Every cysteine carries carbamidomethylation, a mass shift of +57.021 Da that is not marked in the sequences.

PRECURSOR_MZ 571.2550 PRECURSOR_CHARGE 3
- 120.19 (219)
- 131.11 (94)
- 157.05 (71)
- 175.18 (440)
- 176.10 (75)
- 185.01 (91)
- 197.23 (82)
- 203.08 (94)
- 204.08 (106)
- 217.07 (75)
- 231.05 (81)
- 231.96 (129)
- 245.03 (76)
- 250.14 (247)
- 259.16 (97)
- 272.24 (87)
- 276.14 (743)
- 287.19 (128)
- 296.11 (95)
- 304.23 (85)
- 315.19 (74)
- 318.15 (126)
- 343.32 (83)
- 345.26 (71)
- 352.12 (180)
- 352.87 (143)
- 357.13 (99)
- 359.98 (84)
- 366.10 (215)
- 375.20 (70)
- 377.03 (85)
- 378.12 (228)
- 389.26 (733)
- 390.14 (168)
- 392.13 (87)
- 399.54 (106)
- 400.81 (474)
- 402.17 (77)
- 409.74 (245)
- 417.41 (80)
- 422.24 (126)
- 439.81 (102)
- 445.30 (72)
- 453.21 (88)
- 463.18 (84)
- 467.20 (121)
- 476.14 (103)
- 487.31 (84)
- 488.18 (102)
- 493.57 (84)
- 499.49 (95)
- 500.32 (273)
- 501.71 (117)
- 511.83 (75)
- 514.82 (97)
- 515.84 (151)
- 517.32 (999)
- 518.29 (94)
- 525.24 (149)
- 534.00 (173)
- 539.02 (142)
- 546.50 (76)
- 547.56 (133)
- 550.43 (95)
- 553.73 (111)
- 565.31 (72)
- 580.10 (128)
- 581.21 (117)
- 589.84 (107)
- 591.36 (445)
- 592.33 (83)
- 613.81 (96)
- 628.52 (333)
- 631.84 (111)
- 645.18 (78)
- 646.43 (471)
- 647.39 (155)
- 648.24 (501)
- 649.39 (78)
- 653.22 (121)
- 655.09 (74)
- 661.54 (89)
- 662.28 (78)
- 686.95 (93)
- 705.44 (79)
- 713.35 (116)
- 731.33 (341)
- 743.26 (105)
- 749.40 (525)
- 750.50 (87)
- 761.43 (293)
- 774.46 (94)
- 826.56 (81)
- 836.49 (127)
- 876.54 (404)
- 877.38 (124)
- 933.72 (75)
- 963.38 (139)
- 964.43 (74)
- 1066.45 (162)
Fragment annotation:
- 157.05: y1-H2O
- 175.18: y1
- 259.16: y2-NH3 or y4²⁺
- 276.14: y2
- 304.23: b2
- 375.20: b7²⁺
- 389.26: y3
- 390.14: y3 isotope
- 402.17: b3-NH3
- 500.32: y4-NH3
- 517.32: y4
- 518.29: y4 isotope
- 534.00: b10²⁺
- 565.31: precursor-H2O³⁺
- 591.36: b5
- 592.33: b5 isotope
- 646.43: y5
- 648.24: b6
- 649.39: b6 isotope
- 662.28: b12²⁺
- 731.33: b7-H2O
- 749.40: b7
- 750.50: b7 isotope
- 761.43: y6
- 836.49: b8
- 876.54: y7
- 877.38: y7 isotope
- 963.38: y8
- 964.43: y8 isotope
- 1066.45: b10
Candidate: FRDGDGTSDDEQITR (99%)
Mods: none
Formula: C68H106N22O30
Calculated mass: 1710.7445 Da
From protein: Alpha-1,4-glucan:maltose-1-phosphate maltosyltransferase (glgE, A0A1S1P9N9)
Location: 90-104
Species: Methylorubrum extorquens
Precursor neutral mass: 1710.743 Da

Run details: Organism(s): Methylorubrum extorquens PA1. Sample conditions: strain: PA1; material: bacterial cells; setting: in planta (Arabidopsis thaliana phyllosphere). Proteolysis: trypsin. Note that the data were acquired on Orbitrap Fusion with HCD fragmentation. Expect fragment mass errors of up to 0.5 m/z.